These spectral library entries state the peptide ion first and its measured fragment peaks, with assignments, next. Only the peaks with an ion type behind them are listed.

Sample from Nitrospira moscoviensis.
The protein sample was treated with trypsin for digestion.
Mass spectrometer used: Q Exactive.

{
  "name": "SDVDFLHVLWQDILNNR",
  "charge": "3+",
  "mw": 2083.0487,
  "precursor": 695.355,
  "ms2": [[158.091,13,"y1-NH3"],[159.091,100,"imm W"],[175.070,44,"a2"],[175.118,33,"y1"],[203.066,40,"b2"],[209.138,16,"internal HV-CO"],[237.133,24,"internal HV"],[251.148,20,"internal LH"],[272.133,14,"y2-NH3"],[350.218,16,"internal LHV"],[386.174,19,"y3-NH3"],[398.217,20,"internal FLH"],[403.203,33,"y3"],[499.264,12,"y4-NH3"],[513.245,29,"internal DFLH"],[516.287,99,"y4"],[629.370,66,"y5"],[727.374,13,"y6-NH3"],[744.397,88,"y6"],[814.372,27,"b7"],[855.441,21,"y7-NH3"],[872.454,37,"y7"],[913.439,39,"b8"],[1026.519,40,"b9"],[1058.538,50,"y8"],[1171.622,47,"y9"],[1270.691,25,"y10"],[1407.730,13,"y11"]]
}
Chance of being right: 99%

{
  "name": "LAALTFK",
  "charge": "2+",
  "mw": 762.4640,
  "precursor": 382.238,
  "ms2": [[74.060,1,"imm T"],[84.081,5,"imm K-NH3"],[86.097,100,"imm L/I"],[120.081,6,"imm F"],[129.102,7,"y1-H2O"],[130.086,3,"y1-NH3"],[147.112,11,"y1"],[157.133,25,"a2"],[185.128,13,"b2"],[256.164,4,"b3"],[268.165,4,"internal ALT-H2O"],[276.169,2,"y2-H2O"],[286.174,3,"internal ALT"],[294.180,12,"y2"],[357.213,1,"internal AALT"],[395.225,7,"y3"],[508.309,2,"y4"],[579.350,8,"y5"],[650.383,6,"y6"]]
}
Chance of being right: 99%